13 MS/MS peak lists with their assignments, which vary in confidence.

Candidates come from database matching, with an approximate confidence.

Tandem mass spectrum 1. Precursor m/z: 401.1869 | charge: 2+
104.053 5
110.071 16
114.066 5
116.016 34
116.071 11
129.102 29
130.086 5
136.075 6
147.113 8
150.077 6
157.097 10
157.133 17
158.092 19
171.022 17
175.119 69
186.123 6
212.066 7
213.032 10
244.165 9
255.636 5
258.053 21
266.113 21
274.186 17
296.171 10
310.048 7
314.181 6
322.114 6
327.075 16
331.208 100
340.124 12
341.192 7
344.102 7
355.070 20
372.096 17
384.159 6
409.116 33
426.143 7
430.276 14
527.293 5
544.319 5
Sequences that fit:
- C[Carbamidomethyl]N[Ammonia-loss]NVGVR (70%)
- C[Carbamidomethyl]NN[Ammonia-loss]VGVR (5%)
Too few site-determining ions to place the modification firmly.
Fragment ions, assuming the first: 331.21 (y3); 175.12 (y1); 129.10 (int VG-CO); 258.05 (b2); 355.07 (b3-NH3); 158.09 (y1-NH3); 372.10 (b3); 274.19 (y2); 430.28 (y4); 157.10 (int VG); 212.07 (int N[Ammonia-loss]N); 344.10 (a3); 314.18 (y3-NH3); 527.29 (y5-NH3); 544.32 (y5)

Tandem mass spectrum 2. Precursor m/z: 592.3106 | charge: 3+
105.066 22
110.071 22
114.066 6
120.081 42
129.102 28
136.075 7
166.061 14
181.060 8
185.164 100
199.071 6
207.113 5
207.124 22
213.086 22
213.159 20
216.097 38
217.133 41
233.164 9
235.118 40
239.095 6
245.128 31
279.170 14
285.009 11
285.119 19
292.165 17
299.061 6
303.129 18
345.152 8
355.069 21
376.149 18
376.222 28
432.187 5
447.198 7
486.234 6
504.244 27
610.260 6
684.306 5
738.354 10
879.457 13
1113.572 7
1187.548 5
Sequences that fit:
- LVSQSFPHPDYKPFL (85%)
Calculated mass: 1773.9090 Da
Fragment ions: 185.16 (a2); 120.08 (immonium F); 376.22 (y3); 504.24 (int PDYK); 110.07 (immonium H); 213.16 (b2); 285.12 (int SQS-H2O); 376.15 (int PDY); 303.13 (int SQS); 279.17 (y2); 879.46 (y7); 738.35 (int PHPDYK); 1113.57 (y9); 136.08 (immonium Y); 447.20 (int PHPD); 610.26 (int PHPDY)

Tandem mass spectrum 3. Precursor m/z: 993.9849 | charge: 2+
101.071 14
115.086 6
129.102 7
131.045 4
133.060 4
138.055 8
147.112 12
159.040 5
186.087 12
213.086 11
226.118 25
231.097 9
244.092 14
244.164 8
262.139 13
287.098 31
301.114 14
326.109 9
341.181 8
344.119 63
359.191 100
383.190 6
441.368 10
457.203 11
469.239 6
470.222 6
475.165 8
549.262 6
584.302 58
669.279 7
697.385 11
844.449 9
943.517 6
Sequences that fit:
- [Carbamyl]-DQGLTEEDIVFLPQPDK (90%)
Calculated mass: 1985.9582 Da
Source protein: Prostaglandin-H2 D-isomerase (Ptgds, P22057)
Taxon: Rattus norvegicus
Fragment ions: 359.19 (y3); 344.12 (b3); 584.30 (y5); 287.10 (b2); 226.12 (int PQ); 101.07 (immonium Q); 262.14 (y2); 186.09 (int QG); 147.11 (y1); 457.20 (b4); 697.39 (y6); 213.09 (int PD); 231.10 (int TE); 326.11 (b3-H2O); 844.45 (y7); 341.18 (y3-H2O); 475.17 (int TEED); 669.28 (b6-H2O); 129.10 (y1-H2O); 943.52 (y8); 469.24 (y4-H2O); 470.22 (y4-NH3); 159.04 (b1); 131.05 (a1)

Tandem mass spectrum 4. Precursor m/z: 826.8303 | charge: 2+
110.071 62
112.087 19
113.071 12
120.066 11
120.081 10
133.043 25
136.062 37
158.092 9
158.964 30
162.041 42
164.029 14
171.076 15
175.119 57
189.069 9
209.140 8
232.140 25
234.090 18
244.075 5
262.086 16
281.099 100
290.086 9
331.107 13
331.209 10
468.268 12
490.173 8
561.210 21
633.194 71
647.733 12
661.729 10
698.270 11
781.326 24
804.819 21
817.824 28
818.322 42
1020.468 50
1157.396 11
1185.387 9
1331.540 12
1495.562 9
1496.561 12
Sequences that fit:
- C[Carbamidomethyl]TSFDSTGFC[Carbamidomethyl]HVGR with a sodium ion in place of a proton (+21.982 Da) (unlocalised) (40%)
Fragment ions: 633.19 (b5); 110.07 (immonium H); 175.12 (y1); 1020.47 (y9); 818.32 (parent-NH3++); 817.82 (parent-H2O++); 232.14 (y2); 133.04 (a1); 112.09 (immonium R-NH3); 234.09 (a2); 262.09 (b2); 331.11 (b3-H2O); 468.27 (y4); 1157.40 (a10); 661.73 (b11++); 331.21 (y3); 120.08 (immonium F); 1185.39 (b10); 158.09 (y1-NH3); 244.08 (b2-H2O)

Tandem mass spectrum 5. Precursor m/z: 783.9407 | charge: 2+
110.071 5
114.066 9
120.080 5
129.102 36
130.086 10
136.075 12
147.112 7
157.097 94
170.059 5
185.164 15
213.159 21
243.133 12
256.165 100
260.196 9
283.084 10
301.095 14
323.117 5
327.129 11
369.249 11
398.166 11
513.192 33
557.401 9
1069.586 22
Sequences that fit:
- [Carbamyl]-LVLEPNDADIALLK (85%)
Calculated mass: 1565.8665 Da
Source protein: Plasminogen (Plg, Q01177)
Taxon: Rattus norvegicus
Fragment ions: 256.17 (b2); 157.10 (b1); 129.10 (a1); 513.19 (int PNDAD); 1069.59 (y10); 213.16 (int VL); 185.16 (int VL-CO); 243.13 (int LE); 327.13 (int PND); 398.17 (int PNDA); 369.25 (b3); 130.09 (y1-NH3); 557.40 (y5); 260.20 (y2); 147.11 (y1)

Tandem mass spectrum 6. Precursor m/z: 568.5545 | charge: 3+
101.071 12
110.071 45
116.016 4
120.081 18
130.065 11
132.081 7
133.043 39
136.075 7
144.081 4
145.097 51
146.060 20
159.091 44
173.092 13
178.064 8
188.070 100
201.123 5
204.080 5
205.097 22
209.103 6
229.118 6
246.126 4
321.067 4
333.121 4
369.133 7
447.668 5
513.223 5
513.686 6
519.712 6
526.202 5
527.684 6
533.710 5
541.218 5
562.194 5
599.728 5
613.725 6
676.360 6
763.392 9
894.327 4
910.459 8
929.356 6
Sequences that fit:
- TAC[Carbamidomethyl]AHWSDHC[Carbamidomethyl]C[Carbamidomethyl]LW (95%)
Calculated mass: 1702.6439 Da
Source protein: Uromodulin (Umod, P27590)
Taxon: Rattus norvegicus
Fragment ions: 145.10 (a2); 110.07 (immonium H); 159.09 (immonium W); 133.04 (immonium C(cam)); 205.10 (y1); 173.09 (b2); 369.13 (int C[Carbamidomethyl]AH); 929.36 (b8); 613.73 (b10++); 526.20 (int HWSD); 541.22 (b5); 513.22 (a5); 533.71 (b9++); 333.12 (b3)

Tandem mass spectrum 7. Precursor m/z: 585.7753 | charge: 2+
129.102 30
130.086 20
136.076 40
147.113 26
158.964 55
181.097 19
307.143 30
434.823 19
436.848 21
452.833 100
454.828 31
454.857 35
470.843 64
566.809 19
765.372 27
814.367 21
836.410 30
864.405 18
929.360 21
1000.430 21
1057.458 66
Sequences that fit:
- LGGEEVSVAC[Carbamidomethyl]K plus a sodium ion in place of a proton (+21.982 Da), site not determined (90%)
Source protein: Alpha-2-HS-glycoprotein (Ahsg, P24090)
Taxon: Rattus norvegicus
Fragment ions: 1057.46 (y10); 307.14 (y2); 836.41 (a9); 129.10 (y1-H2O); 147.11 (y1); 814.37 (y7); 1000.43 (y9); 130.09 (y1-NH3); 864.41 (b9)

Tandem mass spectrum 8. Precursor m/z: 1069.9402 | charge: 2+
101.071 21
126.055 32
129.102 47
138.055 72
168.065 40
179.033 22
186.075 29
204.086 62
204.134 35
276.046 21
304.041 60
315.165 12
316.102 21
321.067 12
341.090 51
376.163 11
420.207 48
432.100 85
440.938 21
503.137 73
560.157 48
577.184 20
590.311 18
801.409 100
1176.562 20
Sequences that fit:
- C[Pyro-carbamidomethyl]C[Carbamidomethyl]QAGC[Carbamidomethyl]GSVC[Carbamidomethyl]SKPNGLSEGK (40%)
Fragment ions: 801.41 (y8); 432.10 (b3); 503.14 (b4); 304.04 (b2); 560.16 (b5); 420.21 (y4); 129.10 (y1-H2O); 204.13 (y2); 276.05 (a2); 101.07 (immonium Q); 1176.56 (y11); 590.31 (y6); 315.17 (y3-H2O); 376.16 (int C[Carbamidomethyl]SK)

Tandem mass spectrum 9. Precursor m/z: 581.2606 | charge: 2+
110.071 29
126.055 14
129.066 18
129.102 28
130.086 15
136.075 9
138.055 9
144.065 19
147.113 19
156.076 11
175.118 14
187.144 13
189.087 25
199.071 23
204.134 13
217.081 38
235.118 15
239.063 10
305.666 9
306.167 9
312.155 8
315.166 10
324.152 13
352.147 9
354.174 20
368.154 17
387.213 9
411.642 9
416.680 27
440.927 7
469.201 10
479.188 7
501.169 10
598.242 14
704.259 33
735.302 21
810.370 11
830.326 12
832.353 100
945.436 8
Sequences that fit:
- DTLPHEDQGK + a sodium ion in place of a proton (+21.982 Da) (site open) (90%)
Fragment ions: 832.35 (y7); 217.08 (b2); 110.07 (immonium H); 129.10 (y1-H2O); 416.68 (y7++); 189.09 (a2); 199.07 (b2-H2O); 735.30 (y6); 147.11 (y1); 368.15 (y6++); 130.09 (y1-NH3); 235.12 (int PH); 598.24 (y5); 204.13 (y2); 830.33 (b7); 315.17 (y3-NH3); 469.20 (y4); 501.17 (int PHED[Cation:Na]); 312.16 (b3-H2O); 945.44 (y8)

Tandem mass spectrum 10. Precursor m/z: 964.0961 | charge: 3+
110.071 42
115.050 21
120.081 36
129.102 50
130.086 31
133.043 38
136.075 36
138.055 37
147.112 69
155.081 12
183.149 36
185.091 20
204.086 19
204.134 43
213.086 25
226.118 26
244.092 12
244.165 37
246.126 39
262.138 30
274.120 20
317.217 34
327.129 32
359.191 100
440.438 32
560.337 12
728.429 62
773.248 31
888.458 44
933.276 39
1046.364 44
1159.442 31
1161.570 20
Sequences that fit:
- [Carbamidomethyl]-SEC[Carbamidomethyl]SHDC[Carbamidomethyl]ILTSDGPLC[Carbamidomethyl]IC[Carbamidomethyl]PAGSVLGK (35%)
Fragment ions: 147.11 (y1); 728.43 (y8); 129.10 (y1-H2O); 1046.36 (b8); 888.46 (y9); 204.13 (y2); 110.07 (immonium H); 933.28 (b7); 246.13 (int C[Carbamidomethyl]I-CO); 133.04 (immonium C(cam)); 317.22 (y3); 773.25 (b6); 130.09 (y1-NH3); 1159.44 (b9); 226.12 (int PAG); 1161.57 (y11); 274.12 (int C[Carbamidomethyl]I); 560.34 (y6); 155.08 (int GP)

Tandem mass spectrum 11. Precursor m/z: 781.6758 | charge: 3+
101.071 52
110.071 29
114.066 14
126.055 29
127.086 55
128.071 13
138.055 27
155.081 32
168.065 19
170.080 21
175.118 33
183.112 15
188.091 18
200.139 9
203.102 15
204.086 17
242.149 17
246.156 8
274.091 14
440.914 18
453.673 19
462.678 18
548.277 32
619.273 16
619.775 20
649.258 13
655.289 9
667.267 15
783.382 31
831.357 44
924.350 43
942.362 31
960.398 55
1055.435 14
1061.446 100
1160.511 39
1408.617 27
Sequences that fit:
- C[Carbamidomethyl]PHTEDTTIQVTEN[Ammonia-loss]GESSQAR (35%)
Fragment ions: 1061.45 (y10); 960.40 (y9); 101.07 (immonium Q); 831.36 (y8); 924.35 (b8-H2O); 1160.51 (y11); 175.12 (y1); 548.28 (y5); 942.36 (b8); 110.07 (immonium H); 462.68 (b8-H2O++); 242.15 (int IQ); 203.10 (int TT); 1055.44 (b9); 246.16 (y2)

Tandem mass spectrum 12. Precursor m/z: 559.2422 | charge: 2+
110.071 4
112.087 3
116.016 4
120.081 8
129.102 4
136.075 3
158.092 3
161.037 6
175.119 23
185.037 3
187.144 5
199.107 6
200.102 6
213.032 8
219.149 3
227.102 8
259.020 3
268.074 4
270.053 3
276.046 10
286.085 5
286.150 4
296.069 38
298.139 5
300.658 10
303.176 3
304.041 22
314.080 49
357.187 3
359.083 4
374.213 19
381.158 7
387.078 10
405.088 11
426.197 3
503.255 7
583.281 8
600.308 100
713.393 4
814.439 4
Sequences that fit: no confident match

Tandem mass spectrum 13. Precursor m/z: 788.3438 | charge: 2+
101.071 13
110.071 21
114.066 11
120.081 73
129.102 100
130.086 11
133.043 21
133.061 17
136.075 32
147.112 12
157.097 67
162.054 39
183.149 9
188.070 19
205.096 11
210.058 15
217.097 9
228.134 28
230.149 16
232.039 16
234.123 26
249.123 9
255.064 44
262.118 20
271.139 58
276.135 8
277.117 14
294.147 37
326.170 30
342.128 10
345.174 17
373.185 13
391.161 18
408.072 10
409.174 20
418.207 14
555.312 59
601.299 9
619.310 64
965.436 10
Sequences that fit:
- [Carbamyl]-INFEC[Carbamidomethyl]SYPLDM[Oxidation]K (90%)
Calculated mass: 1574.6745 Da
Source protein: Uromodulin (Umod, P27590)
Taxon: Rattus norvegicus
Fragment ions: 129.10 (a1); 120.08 (immonium F); 157.10 (b1); 619.31 (y5); 555.31 (y5-CH4SO); 271.14 (b2); 294.15 (y2); 136.08 (immonium Y); 326.17 (int PLD); 234.12 (int NF-CO); 133.04 (immonium C(cam)); 409.17 (y3); 262.12 (int NF); 391.16 (y3-H2O); 345.17 (y3-CH4SO); 230.15 (y2-CH4SO); 277.12 (y2-NH3); 418.21 (b3); 147.11 (y1); 130.09 (y1-NH3); 965.44 (y8-CH4SO); 601.30 (y5-H2O); 276.14 (y2-H2O)

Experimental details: Organism: Rattus norvegicus. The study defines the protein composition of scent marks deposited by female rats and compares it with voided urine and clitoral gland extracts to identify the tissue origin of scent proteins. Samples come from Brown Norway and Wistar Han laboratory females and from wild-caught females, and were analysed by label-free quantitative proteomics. The digest was prepared with trypsin.